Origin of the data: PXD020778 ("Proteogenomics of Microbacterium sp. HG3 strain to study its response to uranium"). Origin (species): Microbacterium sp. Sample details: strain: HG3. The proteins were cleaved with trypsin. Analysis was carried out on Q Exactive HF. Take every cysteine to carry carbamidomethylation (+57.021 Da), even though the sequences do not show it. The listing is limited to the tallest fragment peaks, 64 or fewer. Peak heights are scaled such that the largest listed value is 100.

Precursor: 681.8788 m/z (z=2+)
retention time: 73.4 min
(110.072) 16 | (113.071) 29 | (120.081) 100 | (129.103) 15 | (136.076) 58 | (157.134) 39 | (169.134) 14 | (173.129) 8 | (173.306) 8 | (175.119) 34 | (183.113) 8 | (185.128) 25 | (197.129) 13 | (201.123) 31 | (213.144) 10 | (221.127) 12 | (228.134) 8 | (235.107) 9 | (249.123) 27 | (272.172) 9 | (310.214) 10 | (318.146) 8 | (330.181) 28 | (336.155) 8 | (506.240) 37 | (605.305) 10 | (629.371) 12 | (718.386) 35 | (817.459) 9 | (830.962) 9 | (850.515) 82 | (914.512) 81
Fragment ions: 175.119 (y1), 506.240 (y4), 605.305 (y5), 718.386 (y6), 817.459 (y7), 914.512 (y8), 201.123 (b2), 850.515 (y8-CH4SO), 183.113 (b2-H2O), 330.181 (b3-H2O), 173.129 (a2), 169.134 (PV-CO internal), 197.129 (PV internal), 221.127 (FT-CO internal), 235.107 (SF internal), 249.123 (FT internal), 310.214 (PVL internal), 318.146 (SFT-H2O internal), 336.155 (SFT internal), 120.081 (Imm-F)
Proposed peptide: ISFTPVLVPM[Oxidation]SR
Probability: 98%
Mods: oxidation on M10; Molecular formula: C62H103N15O17S; Calculated monoisotopic mass: 1361.7377 Da; Mass error: +3.9 ppm